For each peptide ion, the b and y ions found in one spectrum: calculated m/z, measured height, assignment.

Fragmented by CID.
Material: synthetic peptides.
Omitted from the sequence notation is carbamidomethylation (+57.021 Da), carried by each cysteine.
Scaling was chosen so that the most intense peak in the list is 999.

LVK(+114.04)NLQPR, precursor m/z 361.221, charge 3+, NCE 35
136.589, 30 [y2++]
175.119, 40 [y1]
200.619, 20 [y3++]
213.160, 150 [b2]
228.152, 30 [b3++]
257.161, 90 [y4++]
272.172, 749 [y2]
285.174, 20 [b4++]
314.182, 30 [y5++]
341.716, 999 [b5++]
400.230, 230 [y3]
405.745, 480 [b6++]
435.251, 370 [y6++]
454.272, 10 [b7++]
455.298, 30 [b3]
484.785, 280 [y7++]
513.314, 20 [y4]
569.341, 40 [b4]
682.425, 30 [b5]

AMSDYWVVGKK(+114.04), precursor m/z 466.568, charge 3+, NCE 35
203.085, 110 [b2]
261.156, 10 [y1]
273.174, 130 [y4++]
322.708, 30 [y5++]
389.251, 50 [y2]
405.144, 10 [b4]
415.748, 20 [y6++]
446.272, 310 [y3]
497.279, 30 [y7++]
545.341, 320 [y4]
554.793, 20 [y8++]
568.207, 130 [b5]
569.273, 40 [b10++]
598.309, 999 [y9++]
644.409, 50 [y5]
663.829, 90 [y10++]
754.286, 90 [b6]
853.355, 80 [b7]

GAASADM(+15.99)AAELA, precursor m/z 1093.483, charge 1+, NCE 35
620.234, 20 [b7]
621.291, 50 [y6]
691.272, 80 [b8]
736.318, 10 [y7]
762.309, 110 [b9]
891.351, 350 [b10]
894.387, 10 [y9]
965.424, 20 [y10]
1004.435, 999 [b11]

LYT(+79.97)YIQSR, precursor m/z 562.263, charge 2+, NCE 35
175.119, 20 [y1]
262.151, 260 [y2]
277.155, 450 [b2]
333.682, 30 [y5++]
390.210, 899 [y3]
458.169, 470 [b3]
503.294, 969 [y4]
505.721, 280 [y7++]
621.232, 90 [b4]
666.357, 739 [y5]
734.316, 160 [b5]
847.371, 999 [y6]
862.375, 70 [b6]
1010.434, 80 [y7]

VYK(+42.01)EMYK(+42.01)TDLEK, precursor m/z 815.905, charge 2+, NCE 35
263.139, 30 [b2]
276.155, 20 [y2]
389.239, 80 [y3]
433.245, 410 [b3]
504.266, 220 [y4]
562.287, 180 [b4]
605.314, 470 [y5]
684.839, 999 [y10++]
693.328, 240 [b5]
766.371, 230 [y11++]
775.420, 410 [y6]
856.391, 210 [b6]
938.483, 649 [y7]
1026.496, 330 [b7]
1069.523, 549 [y8]
1127.544, 130 [b8]
1198.566, 899 [y9]
1242.571, 60 [b9]
1355.655, 100 [b10]
1368.672, 190 [y10]
1484.698, 150 [b11]

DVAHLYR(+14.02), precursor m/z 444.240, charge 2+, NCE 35
189.135, 160 [y1]
215.103, 180 [b2]
286.140, 140 [b3]
301.674, 739 [y4++]
337.193, 999 [y5++]
350.177, 140 [b6++]
352.198, 480 [y2]
386.727, 400 [y6++]
423.199, 360 [b4]
465.282, 470 [y3]
536.283, 280 [b5]
602.341, 559 [y4]
673.378, 370 [y5]
699.346, 90 [b6]

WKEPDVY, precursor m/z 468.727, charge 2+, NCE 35
182.081, 779 [y1]
281.150, 110 [y2]
315.182, 100 [b2]
328.656, 20 [b5++]
378.190, 250 [b6++]
396.177, 10 [y3]
444.224, 50 [b3]
493.229, 80 [y4]
622.272, 140 [y5]
656.304, 160 [b5]
750.367, 90 [y6]
755.372, 999 [b6]